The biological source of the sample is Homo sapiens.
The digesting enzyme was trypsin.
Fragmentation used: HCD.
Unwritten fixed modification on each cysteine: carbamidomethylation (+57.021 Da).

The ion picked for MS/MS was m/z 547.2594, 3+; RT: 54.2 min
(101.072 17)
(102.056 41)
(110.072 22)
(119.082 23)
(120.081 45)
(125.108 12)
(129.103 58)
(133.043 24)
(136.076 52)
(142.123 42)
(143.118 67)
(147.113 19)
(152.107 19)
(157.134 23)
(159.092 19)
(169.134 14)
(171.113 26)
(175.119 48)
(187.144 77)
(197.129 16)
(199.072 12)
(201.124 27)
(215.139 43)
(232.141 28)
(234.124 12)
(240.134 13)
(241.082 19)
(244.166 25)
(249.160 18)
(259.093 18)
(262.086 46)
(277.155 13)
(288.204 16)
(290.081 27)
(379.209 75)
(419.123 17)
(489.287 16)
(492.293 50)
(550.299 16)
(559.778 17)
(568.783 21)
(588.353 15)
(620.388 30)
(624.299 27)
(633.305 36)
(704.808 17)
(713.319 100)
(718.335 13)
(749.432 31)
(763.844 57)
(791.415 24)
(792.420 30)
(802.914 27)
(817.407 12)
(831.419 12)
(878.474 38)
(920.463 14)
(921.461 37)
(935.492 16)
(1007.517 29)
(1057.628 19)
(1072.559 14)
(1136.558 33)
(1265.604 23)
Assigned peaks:
175.119 → y1 +R
232.141 → y2 +G
379.209 → y3 +F
492.293 → y4 +I
620.388 → y5 +K
749.432 → y6 +E
878.474 → y7 +E
1007.517 → y8 +E
1136.558 → y9 +E
568.783 → y9++
1265.604 → y10 +E
633.305 → y10++
713.319 → y11++ +C
763.844 → y12++ +T
215.139 → b2 +LT
559.778 → y9-H2O++
624.299 → y10-H2O++
197.129 → b2-H2O
187.144 → a2
241.082 → internal EE-H2O
259.093 → internal EE
262.086 → internal TC
290.081 → internal CE
419.123 → internal CEE
102.056 → immonium E
120.081 → immonium F
133.043 → immonium C(cam)
Likeliest peptide: LTCEEEEEKIFGR
ID confidence: 0.99
Mods: only the fixed ones
Calculated mass: 1638.7559 Da
Error: +0.3 ppm
Source protein: SWI/SNF-related matrix-associated actin-dependent regulator of chromatin subfamily A member 2 (SMARCA2, P51531)
Location: 1294-1306
Taxon: Homo sapiens
Residues whose order the peaks leave open: none